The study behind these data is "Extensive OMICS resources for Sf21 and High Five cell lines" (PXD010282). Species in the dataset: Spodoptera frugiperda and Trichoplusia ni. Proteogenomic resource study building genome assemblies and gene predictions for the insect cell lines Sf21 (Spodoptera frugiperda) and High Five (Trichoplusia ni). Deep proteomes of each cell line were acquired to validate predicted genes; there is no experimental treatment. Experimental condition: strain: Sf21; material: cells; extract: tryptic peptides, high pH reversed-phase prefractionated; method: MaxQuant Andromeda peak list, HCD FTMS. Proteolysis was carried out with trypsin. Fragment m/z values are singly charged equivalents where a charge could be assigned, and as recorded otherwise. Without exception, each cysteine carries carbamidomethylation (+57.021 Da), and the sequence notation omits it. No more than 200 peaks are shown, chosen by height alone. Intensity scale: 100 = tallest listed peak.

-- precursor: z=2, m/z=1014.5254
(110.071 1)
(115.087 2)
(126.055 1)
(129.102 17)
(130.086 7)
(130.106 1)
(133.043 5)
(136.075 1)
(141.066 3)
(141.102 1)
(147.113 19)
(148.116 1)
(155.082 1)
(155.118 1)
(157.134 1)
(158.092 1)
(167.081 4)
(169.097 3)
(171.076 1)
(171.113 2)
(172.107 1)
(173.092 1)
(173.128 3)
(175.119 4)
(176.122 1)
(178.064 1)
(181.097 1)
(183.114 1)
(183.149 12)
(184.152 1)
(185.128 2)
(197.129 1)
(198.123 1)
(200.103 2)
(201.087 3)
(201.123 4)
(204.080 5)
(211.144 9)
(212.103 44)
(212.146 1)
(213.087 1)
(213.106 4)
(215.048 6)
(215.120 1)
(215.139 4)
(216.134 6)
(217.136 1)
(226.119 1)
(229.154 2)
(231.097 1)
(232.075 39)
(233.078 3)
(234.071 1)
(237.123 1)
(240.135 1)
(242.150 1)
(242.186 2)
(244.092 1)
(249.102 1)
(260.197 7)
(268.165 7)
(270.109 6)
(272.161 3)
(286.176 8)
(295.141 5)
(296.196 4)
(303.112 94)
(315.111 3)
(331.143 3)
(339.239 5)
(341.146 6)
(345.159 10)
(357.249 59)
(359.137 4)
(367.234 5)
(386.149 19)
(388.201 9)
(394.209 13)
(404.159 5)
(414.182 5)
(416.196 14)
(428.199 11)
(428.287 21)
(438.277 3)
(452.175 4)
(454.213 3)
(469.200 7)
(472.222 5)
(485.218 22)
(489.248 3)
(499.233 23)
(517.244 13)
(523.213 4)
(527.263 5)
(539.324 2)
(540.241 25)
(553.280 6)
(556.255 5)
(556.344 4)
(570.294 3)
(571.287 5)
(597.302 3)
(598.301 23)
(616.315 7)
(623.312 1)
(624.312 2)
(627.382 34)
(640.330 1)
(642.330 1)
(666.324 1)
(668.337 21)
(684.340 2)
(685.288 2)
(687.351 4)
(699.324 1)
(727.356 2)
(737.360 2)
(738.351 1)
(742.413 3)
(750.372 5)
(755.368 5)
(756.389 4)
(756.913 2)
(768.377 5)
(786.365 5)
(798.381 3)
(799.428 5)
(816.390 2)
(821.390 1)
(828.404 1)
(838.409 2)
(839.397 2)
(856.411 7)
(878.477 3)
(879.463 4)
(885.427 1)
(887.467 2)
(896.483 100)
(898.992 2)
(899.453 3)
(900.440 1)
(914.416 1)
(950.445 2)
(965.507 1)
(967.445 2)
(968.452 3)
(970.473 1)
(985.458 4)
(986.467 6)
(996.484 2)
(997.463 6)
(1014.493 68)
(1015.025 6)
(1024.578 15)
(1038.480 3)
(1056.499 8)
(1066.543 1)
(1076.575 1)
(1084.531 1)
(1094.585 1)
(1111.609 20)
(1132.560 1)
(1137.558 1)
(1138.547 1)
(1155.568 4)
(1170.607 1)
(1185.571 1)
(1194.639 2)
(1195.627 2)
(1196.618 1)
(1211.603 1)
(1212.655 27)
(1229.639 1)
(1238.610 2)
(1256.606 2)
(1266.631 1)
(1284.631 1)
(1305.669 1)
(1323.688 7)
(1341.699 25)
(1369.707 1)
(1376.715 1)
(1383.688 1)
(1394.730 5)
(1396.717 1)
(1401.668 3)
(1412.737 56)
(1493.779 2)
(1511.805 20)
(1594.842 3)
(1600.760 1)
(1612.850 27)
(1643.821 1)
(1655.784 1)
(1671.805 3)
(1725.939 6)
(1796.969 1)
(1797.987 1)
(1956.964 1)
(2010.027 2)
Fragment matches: y1 = 147.113 | y2 = 260.197 | y3 = 357.249 | y4 = 428.287 | y5 = 556.344 | y6 = 627.382 | y7 = 742.413 | y8 = 799.428 | y9 = 896.483 | y10 = 1024.578 | y11 = 1111.609 | y12 = 1212.655 | y13 = 1341.699 | y14 = 1412.737 | y15 = 1511.805 | y16 = 1612.850 | y17 = 1725.939 | y18 = 1796.969 | y18 2+ = 898.992 | b2 = 232.075 | b3 = 303.112 | b4 = 416.196 | b5 = 517.244 | b6 = 616.315 | b7 = 687.351 | b8 = 816.390 | b11 = 1132.560 | b14 = 1401.668 | b16 = 1600.760 | b17 = 1671.805 | y1-H2O = 129.102 | y1-NH3 = 130.086 | y2-H2O = 242.186 | y3-H2O = 339.239 | y5-NH3 = 539.324 | y9-H2O = 878.477 | y9-NH3 = 879.463 | y11-NH3 = 1094.585 | y12-H2O = 1194.639 | y12-NH3 = 1195.627 | y13-H2O = 1323.688 | y14-H2O = 1394.730 | y16-H2O = 1594.842 | b5-H2O = 499.233 | b6-H2O = 598.301 | b8-H2O = 798.381 | b10-H2O = 986.467 | b12-H2O = 1211.603 | a2 = 204.080 | a4 = 388.201 | a5 = 489.248 | int. AP-CO = 141.102 | int. PG = 155.082 | int. AL-CO = 157.134 | int. AP = 169.097 | int. VA = 171.113 | int. AQ-CO = 172.107 | int. AE-CO = 173.092 | int. TV-CO = 173.128 | int. TV-H2O = 183.114 | int. PL-CO = 183.149 | int. AL = 185.128 | int. LT-H2O = 197.129 | int. SK-H2O = 198.123 | int. AQ = 200.103 | int. AE = 201.087 | int. TV = 201.123 | int. PL = 211.144 | int. ET-H2O = 213.087 | int. LT = 215.139 | int. SK = 216.134 | int. ET = 231.097 | int. GDA = 244.092 | int. ALT-H2O = 268.165 | int. PGD = 270.109 | int. TVA = 272.161 | int. ALT = 286.176 | int. PGDA = 341.146 | int. CAL = 345.159 | int. PGDAQA = 540.241 | immonium C(cam) = 133.043 | y1-H2O isotope = 130.106 | y1 isotope = 148.116 | int. PL-CO isotope = 184.152 | int. PL isotope = 212.146 | int. SK isotope = 217.136 | b2 isotope = 233.078 | y18 isotope = 1797.987
Candidate: ACALTVAETSKPGDAQAPLK, probability 99%
Modifications: only the fixed ones; Mass error: +0.2 ppm; Bond coverage: 18 of 19; Protein's organism: Spodoptera frugiperda; Measured neutral mass: 2027.036 Da